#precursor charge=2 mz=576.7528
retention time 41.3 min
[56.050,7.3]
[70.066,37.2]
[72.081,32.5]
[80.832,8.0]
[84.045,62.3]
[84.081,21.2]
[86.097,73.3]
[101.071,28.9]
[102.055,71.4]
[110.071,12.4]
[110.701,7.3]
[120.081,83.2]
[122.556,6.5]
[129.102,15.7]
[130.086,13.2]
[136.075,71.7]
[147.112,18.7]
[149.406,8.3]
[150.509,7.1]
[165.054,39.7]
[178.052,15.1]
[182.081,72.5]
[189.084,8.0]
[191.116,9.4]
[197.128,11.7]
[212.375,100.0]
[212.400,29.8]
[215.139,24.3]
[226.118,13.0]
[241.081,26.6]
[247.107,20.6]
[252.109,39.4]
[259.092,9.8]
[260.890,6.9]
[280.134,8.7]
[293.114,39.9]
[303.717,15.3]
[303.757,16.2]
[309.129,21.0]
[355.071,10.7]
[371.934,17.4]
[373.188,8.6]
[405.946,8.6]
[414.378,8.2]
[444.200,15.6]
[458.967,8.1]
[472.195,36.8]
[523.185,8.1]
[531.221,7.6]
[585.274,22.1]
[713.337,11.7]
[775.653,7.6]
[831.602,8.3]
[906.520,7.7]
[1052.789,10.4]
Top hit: NHGYIQEEY [0.99]
Theoretical neutral mass: 1151.4884 Da
Matched intensity: 44%
Bonds covered: 6 of 8
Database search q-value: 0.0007
Protein's organism: Fructobacillus tropaeoli
Measured neutral mass: 1151.491 Da
Interpreted peaks:
  86.097 immonium L/I
  182.081 y1
  136.075 immonium Y
  102.055 immonium E
  84.045 immonium E-H2O
  293.114 y2-H2O
  252.109 b2
  472.195 b4
  101.071 immonium Q
  585.274 b5
  309.129 b3
  444.200 a4
  110.071 immonium H
  713.337 b6

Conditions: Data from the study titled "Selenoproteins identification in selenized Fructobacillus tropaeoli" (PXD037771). The sample material stems from Fructobacillus tropaeoli. Sample details: strain: CRL 2034; material: cell-free extract; medium: MRSf; time: 24 h growth; extract: size-exclusion chromatography selenium peak fraction, trypsin digest. The proteins had been digested by trypsin. Instrument: Q Exactive HF, HCD.